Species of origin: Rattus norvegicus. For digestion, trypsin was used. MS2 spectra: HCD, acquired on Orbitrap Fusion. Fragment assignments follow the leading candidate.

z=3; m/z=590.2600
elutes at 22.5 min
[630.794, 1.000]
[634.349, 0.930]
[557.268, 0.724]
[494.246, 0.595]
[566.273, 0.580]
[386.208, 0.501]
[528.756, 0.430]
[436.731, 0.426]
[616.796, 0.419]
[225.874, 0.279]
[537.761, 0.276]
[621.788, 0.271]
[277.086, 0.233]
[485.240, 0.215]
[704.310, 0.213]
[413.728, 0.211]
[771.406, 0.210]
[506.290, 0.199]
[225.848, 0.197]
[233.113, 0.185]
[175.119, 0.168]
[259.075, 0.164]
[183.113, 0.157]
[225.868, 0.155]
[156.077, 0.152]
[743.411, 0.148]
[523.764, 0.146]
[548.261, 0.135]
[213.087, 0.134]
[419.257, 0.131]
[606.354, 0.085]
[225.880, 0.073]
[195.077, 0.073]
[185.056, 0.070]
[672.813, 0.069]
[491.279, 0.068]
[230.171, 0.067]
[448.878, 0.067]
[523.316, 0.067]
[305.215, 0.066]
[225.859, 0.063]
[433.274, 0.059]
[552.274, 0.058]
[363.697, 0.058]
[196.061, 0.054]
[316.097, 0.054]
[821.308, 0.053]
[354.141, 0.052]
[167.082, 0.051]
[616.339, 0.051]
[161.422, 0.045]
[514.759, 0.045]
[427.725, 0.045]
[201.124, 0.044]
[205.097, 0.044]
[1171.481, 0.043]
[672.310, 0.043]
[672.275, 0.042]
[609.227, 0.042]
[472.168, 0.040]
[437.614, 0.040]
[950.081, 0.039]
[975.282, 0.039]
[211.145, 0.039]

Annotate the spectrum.
y(2): 233.113
b(2): 419.257
b(3): 506.290
b(4): 634.349
b(5): 771.406
b(5)++: 386.208
b(6)++: 436.731
b(7)++: 494.246
b(8)++: 537.761
b(9)++: 566.273
b(10)++: 630.794
b(11)++: 704.310
b(4)-H2O: 616.339
b(6)-H2O++: 427.725
b(7)-H2O++: 485.240
b(8)-H2O++: 528.756
b(9)-H2O++: 557.268
b(10)-H2O++: 621.788
a(4): 606.354
a(5): 743.411
int(EM[Oxidation]-H2O): 259.075
int(EM[Oxidation]): 277.086
int(HTD): 354.141
intact tag: 305.215

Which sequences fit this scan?
[TMTpro]-GGSQHTDSGEM[Oxidation]EVD
Estimated confidence: 0.99